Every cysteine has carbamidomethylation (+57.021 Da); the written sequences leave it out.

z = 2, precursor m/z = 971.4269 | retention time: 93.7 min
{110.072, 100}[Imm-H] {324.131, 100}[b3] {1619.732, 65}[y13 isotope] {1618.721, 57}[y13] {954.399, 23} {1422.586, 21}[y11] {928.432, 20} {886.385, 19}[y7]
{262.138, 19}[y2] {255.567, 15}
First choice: EGHPVCYNVYGEFQDK
Confidence: 90%
Other possibilities: none close
Mods: only the fixed ones
Monoisotopic mass: 1940.8363 Da
Precursor error: +1.5 ppm
Intensity explained: 87%
Backbone bonds with an ion: 4 of 15
Order not shown by the fragments: E1-H3, P4-V5, C6-V9, Y10-Q14, D15-K16

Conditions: Protease used: trypsin. Recorded on Q Exactive.